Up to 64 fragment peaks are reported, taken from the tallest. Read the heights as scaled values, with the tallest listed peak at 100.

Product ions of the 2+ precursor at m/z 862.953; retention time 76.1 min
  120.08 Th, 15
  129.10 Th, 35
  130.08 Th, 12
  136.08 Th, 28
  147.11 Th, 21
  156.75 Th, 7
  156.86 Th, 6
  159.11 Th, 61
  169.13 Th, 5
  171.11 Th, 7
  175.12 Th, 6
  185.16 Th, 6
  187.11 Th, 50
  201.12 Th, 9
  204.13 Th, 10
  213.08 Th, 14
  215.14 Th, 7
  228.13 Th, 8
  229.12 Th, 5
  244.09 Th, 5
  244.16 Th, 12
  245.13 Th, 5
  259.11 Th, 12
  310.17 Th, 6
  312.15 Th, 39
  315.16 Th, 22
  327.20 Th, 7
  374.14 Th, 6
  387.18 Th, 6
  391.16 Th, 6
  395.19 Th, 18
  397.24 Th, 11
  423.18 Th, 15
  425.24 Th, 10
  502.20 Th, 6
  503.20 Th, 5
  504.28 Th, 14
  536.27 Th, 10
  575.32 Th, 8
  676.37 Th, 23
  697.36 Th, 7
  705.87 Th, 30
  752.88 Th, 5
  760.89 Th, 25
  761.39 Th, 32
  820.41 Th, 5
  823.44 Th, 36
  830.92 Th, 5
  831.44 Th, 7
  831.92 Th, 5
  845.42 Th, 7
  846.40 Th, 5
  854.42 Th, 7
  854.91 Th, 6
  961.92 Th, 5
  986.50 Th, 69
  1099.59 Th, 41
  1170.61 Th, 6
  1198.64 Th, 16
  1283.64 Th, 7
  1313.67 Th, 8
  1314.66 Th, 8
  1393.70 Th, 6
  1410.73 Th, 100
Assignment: SVQPDVIYFTAGSRGK (0.99)
PTMs: none | Formula: C77H121N21O24 | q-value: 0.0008 | Neutral mass: 1723.891 Da | Residues whose order the peaks leave open: S1-V2, D5-V6, G12-R14
Annotation: 147.11 [y1]; 204.13 [y2]; 504.28 [y5]; 575.32 [y6]; 676.37 [y7]; 823.44 [y8]; 986.50 [y9]; 1099.59 [y10]; 1313.67 [y12]; 1410.73 [y13]; 705.87 [y13^2]; 187.11 [b2]; 315.16 [b3]; 761.39 [b14^2]; 129.10 [y1-H2O]; 130.08 [y1-NH3]; 1393.70 [y13-NH3]; 697.36 [y13-NH3^2]; 760.89 [y14-H2O^2]; 395.19 [b4-NH3]; 159.11 [a2]; 213.08 [int(PD)]; 228.13 [int(VQ)]; 312.15 [int(PDV)]; 425.24 [int(PDVI)]; 120.08 [imm. F]; 136.08 [imm. Y]

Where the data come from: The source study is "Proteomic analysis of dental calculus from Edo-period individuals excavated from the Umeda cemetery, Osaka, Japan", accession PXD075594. Palaeoproteomic analysis of dental calculus from premodern commoners buried in an urban cemetery, used to identify dietary proteins and assess the accessibility of food items. Calculus from each individual was extracted separately, and EDTA and pellet fractions were analysed by LC-MS/MS alongside bone collagen stable isotope analysis. The proteins underwent trypsin digestion. Instrument: Q Exactive Plus, HCD.